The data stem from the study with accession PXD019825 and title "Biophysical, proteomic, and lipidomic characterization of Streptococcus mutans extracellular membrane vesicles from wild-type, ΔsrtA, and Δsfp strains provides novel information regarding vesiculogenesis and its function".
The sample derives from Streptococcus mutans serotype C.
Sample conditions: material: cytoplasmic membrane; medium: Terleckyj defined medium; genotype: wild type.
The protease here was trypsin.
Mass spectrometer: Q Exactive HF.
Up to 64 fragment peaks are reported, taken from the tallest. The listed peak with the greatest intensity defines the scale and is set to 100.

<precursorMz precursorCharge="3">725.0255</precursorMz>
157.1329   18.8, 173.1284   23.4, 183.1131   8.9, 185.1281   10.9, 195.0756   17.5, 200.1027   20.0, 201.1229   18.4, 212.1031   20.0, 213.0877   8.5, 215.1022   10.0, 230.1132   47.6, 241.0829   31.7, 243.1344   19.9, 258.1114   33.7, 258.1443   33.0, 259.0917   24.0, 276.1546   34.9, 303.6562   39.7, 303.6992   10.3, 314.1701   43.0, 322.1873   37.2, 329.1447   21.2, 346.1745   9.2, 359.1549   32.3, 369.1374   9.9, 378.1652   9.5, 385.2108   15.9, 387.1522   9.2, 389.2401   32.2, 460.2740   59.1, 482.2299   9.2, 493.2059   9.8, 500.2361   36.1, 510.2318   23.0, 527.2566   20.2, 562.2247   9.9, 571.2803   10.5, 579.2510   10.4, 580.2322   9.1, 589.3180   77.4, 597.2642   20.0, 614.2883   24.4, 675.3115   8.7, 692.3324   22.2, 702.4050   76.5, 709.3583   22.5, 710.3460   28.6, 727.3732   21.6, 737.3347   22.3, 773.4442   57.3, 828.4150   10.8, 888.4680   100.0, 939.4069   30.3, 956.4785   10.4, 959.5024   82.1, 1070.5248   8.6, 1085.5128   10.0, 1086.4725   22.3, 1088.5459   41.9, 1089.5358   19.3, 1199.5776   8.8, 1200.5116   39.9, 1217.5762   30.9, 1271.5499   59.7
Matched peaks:
| m/z | ion |
|---|---|
| 157.13 | internal AI-CO |
| 173.13 | internal SI-CO |
| 183.11 | internal SI-H2O |
| 185.13 | internal AI |
| 201.12 | internal SI |
| 212.10 | internal TQ-H2O |
| 230.11 | internal TQ |
| 241.08 | internal EE-H2O |
| 243.13 | internal IE |
| 258.14 | y2-H2O |
| 259.09 | internal EE |
| 276.15 | y2 |
| 314.17 | internal AIE |
| 359.15 | internal TQE |
| 369.14 | internal QEE-H2O |
| 385.21 | internal AIEA |
| 387.15 | internal QEE |
| 389.24 | y3 |
| 460.27 | y4 |
| 510.23 | b5-NH3 |
| 527.26 | b5 |
| 589.32 | y5 |
| 597.26 | b6-NH3 |
| 614.29 | b6 |
| 702.41 | y6 |
| 709.36 | b7-H2O |
| 710.35 | b7-NH3 |
| 727.37 | b7 |
| 773.44 | y7 |
| 828.42 | b8 |
| 888.47 | y8 |
| 956.48 | b9 |
| 959.50 | y9 |
| 1070.52 | y10-H2O |
| 1085.51 | b10 |
| 1088.55 | y10 |
| 1199.58 | y11-H2O |
| 1217.58 | y11 |
Candidates, best first:
1. LGNNQSITQEEADAIEAIEK (confidence 0.99)
Modifications: none
Elemental formula: C90H149N25O37
Bond coverage: 14 of 19
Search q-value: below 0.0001
Protein: PTS sugar transporter subunit IIB (IGS65_008840, A0AAX1K2C7)
Residues: 118-137